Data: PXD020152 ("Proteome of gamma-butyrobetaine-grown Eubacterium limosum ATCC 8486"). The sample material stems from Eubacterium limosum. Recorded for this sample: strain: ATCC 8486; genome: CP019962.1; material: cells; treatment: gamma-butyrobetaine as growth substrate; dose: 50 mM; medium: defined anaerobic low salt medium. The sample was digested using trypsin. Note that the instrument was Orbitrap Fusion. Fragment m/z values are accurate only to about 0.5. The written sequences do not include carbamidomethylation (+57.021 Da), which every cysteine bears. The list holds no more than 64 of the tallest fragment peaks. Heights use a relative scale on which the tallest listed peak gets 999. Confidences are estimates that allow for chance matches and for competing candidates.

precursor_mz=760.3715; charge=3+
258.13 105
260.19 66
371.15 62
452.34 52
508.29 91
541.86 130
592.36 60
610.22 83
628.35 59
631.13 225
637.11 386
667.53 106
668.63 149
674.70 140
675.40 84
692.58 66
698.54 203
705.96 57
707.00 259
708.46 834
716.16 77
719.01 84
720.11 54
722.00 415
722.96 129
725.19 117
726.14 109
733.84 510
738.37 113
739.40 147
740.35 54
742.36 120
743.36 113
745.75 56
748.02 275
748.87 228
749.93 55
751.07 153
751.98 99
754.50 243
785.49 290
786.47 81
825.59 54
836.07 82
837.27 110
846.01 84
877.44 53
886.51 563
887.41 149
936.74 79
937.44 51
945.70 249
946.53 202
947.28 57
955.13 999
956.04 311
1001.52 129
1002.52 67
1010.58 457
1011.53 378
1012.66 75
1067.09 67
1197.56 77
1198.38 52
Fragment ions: y(2) at 260.19; y(7) at 785.49; y(13)++ at 722.00; y(15)++ at 836.07; y(16)++ at 886.51; y(17)++ at 955.13; y(17)+++ at 637.11; y(19)+++ at 698.54; b(3) at 258.13; b(5) at 508.29; b(7) at 738.37; b(14)++ at 748.02; b(16)++ at 846.01; b(19)++ at 1010.58; b(20)++ at 1067.09; y(16)-H2O++ at 877.44; b(19)-H2O++ at 1001.52; b(11)++ or y(9)++ at 541.86; b(18)+++ or y(17)-H2O+++ at 631.13; y(8) or b(18)++ at 945.70; parent-H2O+++ at 754.50; y(7) isotope at 786.47
Proposed peptides:
  DAAIHTEVTGSDHCPVSIEIK (0.99)
Modifications: only the fixed ones; Mass error: +1.2 ppm; Cleavages seen: 11 of 20; Neutral mass: 2278.093 Da